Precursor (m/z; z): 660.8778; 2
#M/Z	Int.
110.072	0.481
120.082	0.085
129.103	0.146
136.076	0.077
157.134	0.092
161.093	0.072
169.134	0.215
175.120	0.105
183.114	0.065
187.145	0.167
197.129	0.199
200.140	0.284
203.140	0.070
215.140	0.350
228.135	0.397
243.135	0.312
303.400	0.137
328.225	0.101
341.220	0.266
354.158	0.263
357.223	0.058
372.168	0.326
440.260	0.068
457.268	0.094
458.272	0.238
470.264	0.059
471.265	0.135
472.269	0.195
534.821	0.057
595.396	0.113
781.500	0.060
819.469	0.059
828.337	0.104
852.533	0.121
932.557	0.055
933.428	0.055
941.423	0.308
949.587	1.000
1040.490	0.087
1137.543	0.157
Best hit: SFHPASVPLPLR (good)
PTMs: none
Chemical formula: C62H97N17O15
Calculated monoisotopic mass: 1319.7350 Da
Precursor error: +4.6 ppm
Share of listed intensity explained: 37%
Backbone bonds with an ion: 5 of 11
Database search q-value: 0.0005
Source protein: LD06441p (mRpS35, Q9VZX6)
Order taken from the database: S1-H3, S6-V7, P8-L11
Annotation: 175.120: y1 +R | 595.396: y5 | 781.500: y7 +SV | 852.533: y8 +A | 949.587: y9 +P | 372.168: b3 +SFH | 932.557: y9-17 | 534.821: y10-18^2 | 354.158: b3-18 | 110.072: Imm-H | 120.082: Imm-F

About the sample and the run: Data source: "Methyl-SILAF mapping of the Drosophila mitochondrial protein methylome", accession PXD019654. This one is from Drosophila melanogaster. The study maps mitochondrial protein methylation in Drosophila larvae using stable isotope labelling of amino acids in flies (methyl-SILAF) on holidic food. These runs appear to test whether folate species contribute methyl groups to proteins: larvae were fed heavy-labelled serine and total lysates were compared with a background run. Enzyme used for proteolysis: trypsin. Fragmentation used: HCD.